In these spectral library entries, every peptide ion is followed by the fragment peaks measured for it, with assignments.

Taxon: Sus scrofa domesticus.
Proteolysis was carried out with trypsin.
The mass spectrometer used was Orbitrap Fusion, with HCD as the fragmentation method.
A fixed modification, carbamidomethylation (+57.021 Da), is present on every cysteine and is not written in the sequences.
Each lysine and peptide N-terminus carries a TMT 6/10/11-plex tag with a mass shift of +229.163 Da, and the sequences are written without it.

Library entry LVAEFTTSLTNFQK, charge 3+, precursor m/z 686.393
101.071	0.05 [Imm-Q]
102.055	0.09 [Imm-E]
110.071	0.09
120.081	0.69 [Imm-F]
136.076	0.13
159.091	0.25
173.128	0.08 [int(SL-CO)]
173.487	0.12
173.497	0.28
175.119	0.17
185.092	0.06
201.123	0.09 [int(SL)]
212.102	0.08
215.139	0.09 [int(LT)]
216.097	0.07 [int(TN)]
226.118	0.05
230.170	0.93 [intact tag]
244.093	0.07
248.180	0.28
315.259	0.12 [a1]
343.254	0.20 [b1]
352.175	0.06
375.272	0.06
376.275	1.00 [y1]
414.290	0.06
442.322	0.17 [b2]
445.763	0.08
447.312	0.20
456.339	0.06
473.328	0.19
474.283	0.08
478.276	0.09
487.307	0.09 [y2-NH3]
489.359	0.18
504.334	0.32 [y2]
513.360	0.17 [b3]
521.790	0.06
548.361	0.13
557.349	0.07
589.307	0.06
602.371	0.06
614.370	0.19
642.401	0.59 [b4]
651.402	0.18 [y3]
674.716	0.09
701.438	0.12
716.388	0.08
748.416	0.06 [y4-NH3]
761.474	0.06 [a5]
765.445	0.13 [y4]
772.444	0.11
789.469	0.30 [b5]
800.450	0.09
822.443	0.07
849.470	0.09 [y5-NH3]
866.491	0.16 [y5]
872.507	0.09 [b6-H2O]
890.517	0.14 [b6]
904.438	0.07
928.505	0.09
951.024	0.05
1033.454	0.08
1060.583	0.11 [b8-H2O]
1132.526	0.06
Posterior probability: 99%

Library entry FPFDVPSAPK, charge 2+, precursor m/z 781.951
120.081	0.04 [Imm-F]
167.081	0.03
173.149	0.04
173.494	0.28
175.156	0.03
176.159	0.07
186.153	0.02
188.159	0.05
217.133	0.06 [int(PF-CO)]
229.166	0.03
230.170	1.00 [intact tag]
245.128	0.03 [int(PF)]
349.243	0.40 [a1]
360.155	0.28 [int(PFD)]
376.236	0.03
376.275	0.15 [y1]
377.238	0.66 [b1]
377.266	0.02
431.227	0.07
459.224	0.06 [int(PFDV)]
473.296	0.03
473.328	0.80 [y2]
474.293	0.04 [b2]
477.322	0.04
489.359	0.02
544.365	0.15 [y3]
571.324	0.03
576.391	0.05
593.363	0.03 [a3]
602.332	0.03
621.362	0.03 [b3]
631.397	0.09 [y4]
664.401	0.03
672.086	0.05
672.420	0.08
672.754	0.04
689.366	0.03
689.961	0.03
690.158	0.03
690.360	0.05
690.562	0.03
710.440	0.05 [y5-H2O]
714.342	0.03
728.449	0.76 [y5]
728.524	0.03
735.384	0.04
736.385	0.70 [b4]
769.465	0.03
769.970	0.03
773.445	0.04 [prec-NH3^2]
776.510	0.03
827.517	0.19 [y6]
835.453	0.16 [b5]
891.533	0.05
929.062	0.04
930.562	0.04
942.549	0.04 [y7]
1008.127	0.03
1019.537	0.03 [b7]
1062.577	0.03 [a8]
1090.574	0.05 [b8]
1109.529	0.04
1186.661	0.14 [y9]
1406.757	0.02
Posterior probability: 99%

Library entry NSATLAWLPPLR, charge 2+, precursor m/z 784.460
120.081	0.19
149.557	0.16
159.092	0.25 [Imm-W]
173.128	0.15
175.119	0.63 [y1]
183.149	0.22 [int(LP-CO)]
211.144	0.23 [int(LP)]
230.170	0.97 [intact tag]
248.181	0.24
255.145	0.10
277.150	0.17
284.160	0.16
316.218	0.16 [a1]
325.223	0.13
344.213	0.27 [b1]
352.198	0.20
358.173	0.11
368.229	0.14 [y3-NH3]
369.225	0.45
376.276	0.38
403.250	0.11 [a2]
408.697	0.28
417.703	0.15
422.277	0.21
431.245	0.19 [b2]
444.216	0.23
465.282	0.56 [y4-NH3]
474.290	0.10 [a3]
482.308	0.60 [y4]
498.268	0.11
502.283	0.21 [b3]
595.393	0.12 [y5]
603.330	0.28 [b4]
627.310	0.11
645.377	0.14
662.315	0.15
716.414	0.34 [b5]
726.378	0.15
733.350	0.35
775.950	0.13 [prec-NH3^2]
776.452	0.14 [prec-NH3^2 iso1]
781.472	0.10 [y6]
787.451	0.92 [b6]
816.388	0.13
834.398	0.25
839.462	0.11
852.507	0.12 [y7]
905.434	0.26
936.514	1.00
945.534	0.15 [a7]
965.591	0.13 [y8]
973.530	0.35 [b7]
974.453	0.18
992.468	0.18
1049.599	0.22
1066.639	0.10 [y9]
1067.642	0.10 [y9 iso1]
1086.612	0.23 [b8]
1137.676	0.10 [y10]
1188.586	0.13
1224.705	0.15 [y11]
1338.751	0.10
1410.785	0.23
1411.790	0.33
Posterior probability: 99%

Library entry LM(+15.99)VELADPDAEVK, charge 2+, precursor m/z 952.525
138.055	0.05
173.149	0.05
173.491	0.16
175.119	0.11
175.156	0.03
176.159	0.05
186.153	0.03
188.159	0.05
213.087	0.03 [int(DP)]
230.170	0.91 [intact tag]
248.180	0.11
273.212	0.04
315.259	0.25 [a1]
343.254	0.33 [b1]
349.243	0.03
376.276	0.47 [y1]
377.239	0.04
390.201	0.05
413.167	0.04 [int(PDAE)]
426.291	0.18 [b2-CH4SO]
471.349	0.09
475.344	0.24 [y2]
490.289	0.12 [b2]
490.323	0.03
497.365	0.05
525.360	0.12 [b3-CH4SO]
558.306	0.03
561.362	0.06 [a3]
589.359	0.05 [b3]
604.386	0.08 [y3]
609.307	0.03
616.370	0.03
619.365	0.04
626.406	0.05
654.402	0.30 [b4-CH4SO]
660.366	0.06
675.423	0.45 [y4]
718.400	0.11 [b4]
739.491	0.03
767.486	0.17 [b5-CH4SO]
790.451	0.04 [y5]
831.481	0.07 [b5]
838.523	0.12 [b6-CH4SO]
843.466	0.03
869.492	0.03 [y6-H2O]
872.445	0.14
885.486	0.08
887.503	1.00 [y6]
899.507	0.03
902.521	0.07 [b6]
911.514	0.04
920.021	0.07
920.526	0.84 [prec-CH4SO^2]
943.513	0.04 [prec-H2O^2]
944.009	0.06 [prec-NH3^2]
1002.528	0.11 [y7]
1017.547	0.22 [b7]
1032.558	0.07
1073.565	0.10 [y8]
1165.628	0.08 [b9-CH4SO]
1186.652	0.05 [y9]
1315.691	0.05 [y10]
1414.759	0.03 [y11]
1497.798	0.04 [y12-CH4SO]
Posterior probability: 99%

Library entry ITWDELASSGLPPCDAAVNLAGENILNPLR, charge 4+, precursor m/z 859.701
120.080	0.15
136.075	0.14
173.490	0.43
173.500	0.10
175.118	0.21 [y1]
183.149	0.08
187.071	0.06 [int(DA)]
214.082	0.06
225.159	0.14
228.134	0.07 [int(NL)]
230.170	0.26 [intact tag]
243.134	0.06 [int(EL)]
244.092	0.07 [int(EN)]
245.076	0.10 [int(DE)]
248.180	0.21
343.254	0.08 [b1]
355.143	0.07 [int(PPC)]
367.197	0.23
368.228	0.11 [y3-NH3]
373.117	0.12 [int(PCD)]
376.275	0.39
385.255	0.28 [y3]
433.297	0.10
437.729	0.11
444.154	0.08 [int(PCDA)]
444.301	0.06 [b2]
447.312	0.08
463.306	0.06
470.169	0.22 [int(PPCD)]
489.359	0.09
494.270	0.15
499.298	0.23 [y4]
515.190	0.07 [int(PCDAA)]
529.788	0.14
541.207	0.10 [int(PPCDA)]
573.304	0.07
584.247	0.07
612.244	0.26 [int(PPCDAA)]
612.381	0.21 [y5]
627.323	0.07
629.417	0.09
630.377	0.09 [b3]
636.327	0.07
683.315	0.07
711.314	0.15
743.459	0.06
745.408	0.30 [b4]
825.355	0.23
839.509	0.20 [y7]
874.449	1.00 [b5]
932.510	0.06
938.445	0.06
968.552	0.06 [y8]
969.542	0.05
987.533	0.25 [b6]
1017.524	0.32 [y19^2]
1025.571	0.36 [y9]
1058.569	0.19 [b7]
1096.606	0.26 [y10]
1209.693	0.06 [y11]
1289.656	0.13 [b10]
1323.732	0.12 [y12]
1402.736	0.07 [b11]
1422.803	0.06 [y13]
Posterior probability: 99%